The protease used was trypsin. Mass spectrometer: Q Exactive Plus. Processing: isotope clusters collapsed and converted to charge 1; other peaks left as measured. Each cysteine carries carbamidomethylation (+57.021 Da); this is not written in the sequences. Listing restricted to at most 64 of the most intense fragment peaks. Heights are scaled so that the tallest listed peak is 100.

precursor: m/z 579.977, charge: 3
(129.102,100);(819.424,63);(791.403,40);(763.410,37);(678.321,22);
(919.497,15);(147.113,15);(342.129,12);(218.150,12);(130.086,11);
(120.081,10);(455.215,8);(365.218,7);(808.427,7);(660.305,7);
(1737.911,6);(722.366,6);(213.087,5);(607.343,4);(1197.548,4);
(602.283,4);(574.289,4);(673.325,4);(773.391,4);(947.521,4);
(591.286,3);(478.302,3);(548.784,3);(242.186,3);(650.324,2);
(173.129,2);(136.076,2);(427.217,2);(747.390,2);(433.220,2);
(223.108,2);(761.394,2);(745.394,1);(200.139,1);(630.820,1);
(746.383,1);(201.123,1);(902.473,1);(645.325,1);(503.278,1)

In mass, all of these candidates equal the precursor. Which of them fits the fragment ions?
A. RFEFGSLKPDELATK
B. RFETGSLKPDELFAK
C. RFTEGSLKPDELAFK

Option B. b and y ions matched in the spectrum: 4 for A, 14 for B and 12 for C.

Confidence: very high, 99%
Peak identities: F immonium (120.081), y1-H2O+ (129.102), y1-NH3+ (130.086), y1+ (147.113), y2-H2O+ (200.139), y2-NH3+ (201.123), int(PD) (213.087), y2+ (218.150), int(LK) (242.186), int(PDE) (342.129), y3+ (365.218), b3+ (433.220), int(PDEL) (455.215), y4+ (478.302), b5+ (591.286), int(PDELF) (602.283), y5+ (607.343), b11++ (630.820), a6+ (650.324), b6-H2O+ (660.305), b6+ (678.321), y6+ (722.366), a7+ (763.410), b7-H2O+ (773.391), b7+ (791.403), y7+ (819.424), b8-NH3+ (902.473), b8+ (919.497), y8+ (947.521), prec+ (1737.911)